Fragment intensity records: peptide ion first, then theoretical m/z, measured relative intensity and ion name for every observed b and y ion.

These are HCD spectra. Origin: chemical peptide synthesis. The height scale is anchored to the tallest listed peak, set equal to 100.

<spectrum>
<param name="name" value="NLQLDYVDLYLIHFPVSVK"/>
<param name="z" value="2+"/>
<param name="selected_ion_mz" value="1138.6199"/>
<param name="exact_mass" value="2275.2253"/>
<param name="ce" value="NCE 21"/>
<mass_to_charge>846.436 813.462 926.546 529.334 676.403 1202.693 1430.804 1747.905 356.193 1074.547 1025.056 1600.837 1315.777 1039.630 469.277</mass_to_charge>
<I>100 98 97 93 87 75 66 62 60 59 57 52 51 50 44</I>
<ion>"b7" "y7" "y8" "y5" "y6" "y10" "y12" "b14" "b3" "b9" "y17 2+" "b13" "y11" "y9" "b4"</ion>
</spectrum>

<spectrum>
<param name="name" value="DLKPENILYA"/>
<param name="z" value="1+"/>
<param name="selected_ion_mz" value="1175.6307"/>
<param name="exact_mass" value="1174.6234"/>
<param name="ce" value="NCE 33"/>
<mass_to_charge>810.436 819.425 923.520 583.309 697.352 1086.583 947.520 357.213 1060.604 229.118 253.118 366.202</mass_to_charge>
<I>100 78 61 53 43 27 26 26 13 9 8 6</I>
<ion>"b7" "y7" "b8" "b5" "b6" "b9" "y8" "b3" "y9" "b2" "y2" "y3"</ion>
</spectrum>

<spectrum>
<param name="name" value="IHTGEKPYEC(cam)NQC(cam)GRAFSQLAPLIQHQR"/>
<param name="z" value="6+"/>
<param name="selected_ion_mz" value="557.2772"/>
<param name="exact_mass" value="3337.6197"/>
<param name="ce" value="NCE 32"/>
<mass_to_charge>446.262 251.150 681.379 568.295 481.780 440.236 794.463 297.843 891.516 712.651 397.735 175.119 303.178 341.193 528.261 352.198 755.337 683.640 665.298 1068.473 1132.502 608.277 463.740 962.553 729.328 634.618 574.657 666.357 220.622 284.651 486.554 382.208</mass_to_charge>
<I>100 33 30 25 18 18 13 11 10 9 9 8 8 7 6 6 4 3 3 3 3 2 2 2 2 1 1 1 1 1 1 1</I>
<ion>"y7 2+" "b2" "y5" "y4" "y8 2+" "y3" "y6" "y7 3+" "y7" "b18 3+" "y6 2+" "y1" "y2" "y5 2+" "b9 2+" "b3" "b19 3+" "b17 3+" "b11 2+" "b18 2+" "b19 2+" "b10 2+" "b8 2+" "y8" "b12 2+" "b16 3+" "y15 3+" "b6" "y3 2+" "y4 2+" "b12 3+" "b7 2+"</ion>
</spectrum>

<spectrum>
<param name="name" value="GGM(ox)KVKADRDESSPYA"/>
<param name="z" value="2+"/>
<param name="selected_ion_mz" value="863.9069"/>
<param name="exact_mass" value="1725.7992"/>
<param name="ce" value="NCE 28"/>
<mass_to_charge>350.171 819.383 1238.565 689.325 1110.470 489.249 1377.643 1337.633 737.851 924.406 390.181 437.203 262.086 1039.433 1074.536 803.408 733.368 602.293 617.344 1203.579 645.809 253.118 806.885 688.381 524.235 1290.611 653.278 959.509</mass_to_charge>
<I>100 83 58 45 41 41 28 26 25 23 18 17 16 16 13 12 12 9 9 8 7 7 6 5 5 5 3 3</I>
<ion>"y3" "b15 2+" "y11" "b13 2+" "y10" "b5" "b13" "y12" "b14 2+" "y8" "b4" "y4" "b3" "y9" "b10" "b8" "y13 2+" "b11 2+" "b6" "b11" "b12 2+" "y2" "y14 2+" "b7" "y5" "b12" "y6" "b9"</ion>
</spectrum>